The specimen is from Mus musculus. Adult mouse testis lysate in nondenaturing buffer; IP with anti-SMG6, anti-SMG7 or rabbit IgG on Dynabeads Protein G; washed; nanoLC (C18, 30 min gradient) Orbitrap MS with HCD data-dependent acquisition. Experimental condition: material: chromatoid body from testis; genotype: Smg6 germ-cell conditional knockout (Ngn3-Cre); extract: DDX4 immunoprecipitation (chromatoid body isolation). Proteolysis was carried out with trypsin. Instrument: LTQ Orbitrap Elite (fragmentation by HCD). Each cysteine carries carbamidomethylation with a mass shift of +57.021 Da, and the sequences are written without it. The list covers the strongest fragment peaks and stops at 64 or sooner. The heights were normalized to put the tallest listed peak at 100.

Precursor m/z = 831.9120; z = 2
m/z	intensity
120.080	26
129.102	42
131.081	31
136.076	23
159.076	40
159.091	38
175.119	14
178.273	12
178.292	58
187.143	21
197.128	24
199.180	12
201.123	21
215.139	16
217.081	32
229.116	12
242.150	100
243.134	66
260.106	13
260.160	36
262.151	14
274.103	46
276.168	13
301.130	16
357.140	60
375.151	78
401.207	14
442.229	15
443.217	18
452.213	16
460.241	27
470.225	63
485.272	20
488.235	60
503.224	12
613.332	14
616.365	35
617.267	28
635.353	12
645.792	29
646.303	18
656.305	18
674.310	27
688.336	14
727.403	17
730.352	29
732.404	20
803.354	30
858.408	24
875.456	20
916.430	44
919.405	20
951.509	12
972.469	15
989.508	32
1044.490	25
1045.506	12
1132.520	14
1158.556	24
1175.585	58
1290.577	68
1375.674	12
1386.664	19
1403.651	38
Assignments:
ion	m/z
y2 +QL	260.160
y5 +KDL	616.365
y7 +MQ	875.456
y8 +N	989.508
y9 +W	1175.585
b2 +SA	159.076
b3 +D	274.103
b4 +T	375.151
b5 +L	488.235
b6 +W	674.310
b8 +NM	919.405
b11 +QKD	1290.577
b11^2	645.792
b12 +L	1403.651
y2-H2O	242.150
y2-NH3	243.134
y6-NH3	727.403
y9-NH3	1158.556
b4-H2O	357.140
b5-H2O	470.225
b6-H2O	656.305
a2	131.081
a5	460.241
a12	1375.674
internal-TL-CO	187.143
internal-TL-H2O	197.128
internal-DL-CO	201.123
internal-TL	215.139
internal-DT	217.081
internal-DL	229.116
internal-MQ	260.106
internal-WN	301.130
internal-QKDL	485.272
internal-MQKD	503.224
W immonium	159.091
Ranked matches:
1) SADTLWNMQKDLQL [secure]
PTMs: none | Calculated monoisotopic mass: 1661.8083 Da | Precursor error: +0.7 ppm | Bonds covered: 10 of 13 | Species: Mus musculus | Observed mass: 1661.809 Da